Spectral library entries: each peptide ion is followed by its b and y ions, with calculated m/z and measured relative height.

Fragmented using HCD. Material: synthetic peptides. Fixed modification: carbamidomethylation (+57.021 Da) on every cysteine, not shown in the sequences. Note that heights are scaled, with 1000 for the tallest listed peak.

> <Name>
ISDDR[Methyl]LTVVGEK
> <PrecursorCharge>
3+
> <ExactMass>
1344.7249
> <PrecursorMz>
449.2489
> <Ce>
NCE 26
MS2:
147.113   20 y1
201.123   20 b2
333.177   30 y3
432.245   20 y4
458.285   20 y8^2
515.798   140 y9^2
573.312   220 y10^2
616.828   1000 y11^2
$$$$

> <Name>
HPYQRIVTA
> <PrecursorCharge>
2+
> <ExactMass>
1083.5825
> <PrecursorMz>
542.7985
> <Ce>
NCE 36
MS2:
191.103   90 y2
235.119   260 b2
341.675   30 b5^2
398.217   10 b6^2
447.751   20 b7^2
474.269   50 y8^2
498.275   110 b8^2
559.356   30 y5
687.415   190 y6
850.478   370 y7
947.531   1000 y8
$$$$

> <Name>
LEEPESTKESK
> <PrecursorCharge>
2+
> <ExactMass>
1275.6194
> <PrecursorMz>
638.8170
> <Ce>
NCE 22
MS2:
147.113   20 y1
234.145   250 y2
243.134   610 b2
363.187   30 y3
372.177   600 b3
453.232   270 y8^2
491.282   20 y4
517.754   800 y9^2
582.275   170 y10^2
592.330   20 y5
679.362   50 y6
808.405   30 y7
905.457   1000 y8
1034.500   290 y9
1043.489   220 b9
1130.521   30 b10
1163.543   20 y10
$$$$

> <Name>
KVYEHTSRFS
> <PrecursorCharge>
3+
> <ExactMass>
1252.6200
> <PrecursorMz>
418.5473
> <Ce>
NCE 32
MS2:
106.050   27 y1
228.171   13 b2
253.118   40 y2
329.171   53 b5^2
367.683   453 y6^2
409.219   80 y3
432.204   80 y7^2
496.251   453 y4
513.736   267 y8^2
520.277   53 b4
563.270   200 y9^2
597.299   1000 y5
734.358   480 y6
863.401   307 y7
1026.464   80 y8
$$$$

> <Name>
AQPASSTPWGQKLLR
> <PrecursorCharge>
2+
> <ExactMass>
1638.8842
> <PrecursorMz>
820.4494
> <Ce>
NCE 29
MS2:
175.119   70 y1
200.103   270 b2
288.203   20 y2
297.156   20 b3
368.193   20 b4
401.287   30 y3
455.225   20 b5
499.301   50 y8^2
529.382   30 y4
542.257   20 b6
549.825   20 y9^2
593.341   20 y10^2
636.857   80 y11^2
643.305   20 b7
657.441   10 y5
672.375   30 y12^2
714.462   50 y6
720.902   1000 y13^2
900.541   20 y7
997.594   600 y8
1098.642   90 y9
1185.674   100 y10
1272.706   160 y11
1343.743   40 y12
1440.796   340 y13
$$$$

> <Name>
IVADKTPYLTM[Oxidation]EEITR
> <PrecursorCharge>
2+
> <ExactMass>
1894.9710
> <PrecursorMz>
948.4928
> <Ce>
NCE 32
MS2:
175.119   81 y1
213.160   442 b2
276.167   35 y2
284.197   105 b3
389.251   58 y3
399.224   244 b4
518.293   81 y4
527.319   221 b5
628.366   698 b6
634.813   105 y10^2
647.336   58 y5
685.337   23 y11^2
749.385   81 y12^2
794.371   35 y6
806.898   35 y13^2
810.913   23 b14^2
842.417   81 y14^2
888.483   23 b8
891.951   23 y15^2
895.419   140 y7
1008.503   81 y8
1171.566   58 y9
1268.619   1000 y10
1369.667   279 y11
1497.762   35 y12
1612.789   23 y13
1620.819   35 b14
1683.826   35 y14
$$$$

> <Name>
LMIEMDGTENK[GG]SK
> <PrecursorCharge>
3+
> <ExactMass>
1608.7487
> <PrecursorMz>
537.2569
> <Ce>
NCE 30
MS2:
147.113   180 y1
234.145   380 y2
245.132   1000 b2
295.666   20 y4^2
358.216   100 b3
360.188   20 y5^2
410.712   60 y6^2
439.222   90 y7^2
476.283   350 y3
487.258   150 b4
496.736   110 y8^2
562.256   320 y9^2
590.326   720 y4
626.777   230 y10^2
683.319   340 y11^2
719.368   600 y5
733.326   30 b6
748.840   100 y12^2
790.347   40 b7
820.416   200 y6
877.437   480 y7
992.464   610 y8
1123.505   590 y9
1252.547   190 y10
$$$$